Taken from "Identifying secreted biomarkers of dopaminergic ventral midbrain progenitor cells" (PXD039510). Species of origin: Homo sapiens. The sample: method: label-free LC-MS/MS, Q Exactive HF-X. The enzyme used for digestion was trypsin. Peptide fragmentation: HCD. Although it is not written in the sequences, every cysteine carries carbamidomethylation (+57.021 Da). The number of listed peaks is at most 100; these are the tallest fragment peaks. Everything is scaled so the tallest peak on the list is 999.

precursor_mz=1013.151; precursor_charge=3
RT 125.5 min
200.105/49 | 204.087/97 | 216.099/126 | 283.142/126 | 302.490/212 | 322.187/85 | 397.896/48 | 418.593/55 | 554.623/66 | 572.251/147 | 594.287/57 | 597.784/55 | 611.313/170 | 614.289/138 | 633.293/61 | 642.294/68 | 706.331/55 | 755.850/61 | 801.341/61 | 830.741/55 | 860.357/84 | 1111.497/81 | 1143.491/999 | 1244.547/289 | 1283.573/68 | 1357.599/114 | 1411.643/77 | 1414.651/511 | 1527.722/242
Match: TNPANIEGNAETAQVLGLTPWMDYEFR [very strong]
Modifications: none; Monoisotopic mass: 3036.4287 Da; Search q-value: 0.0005; Protein: Contactin-2 (CNTN2, Q02246); Position in protein: 658-684; Organism: Homo sapiens; Precursor neutral mass: 3036.431 Da; Order taken from the database: T1-N2, P3-I6, E7-E11, T12-A13, P20-W21, M22-D23, Y24-E25, F26-R27
Interpreted peaks:
200.105 int. AQ
216.099 b2
283.142 int. NPA
322.187 y2
572.251 y8++
594.287 b6-NH3
611.313 b6
614.289 y4
755.850 y12-NH3++
860.357 y6
1111.497 b11
1143.491 y8
1244.547 y9
1283.573 b13
1357.599 y10
1411.643 b14
1414.651 y11
1527.722 y12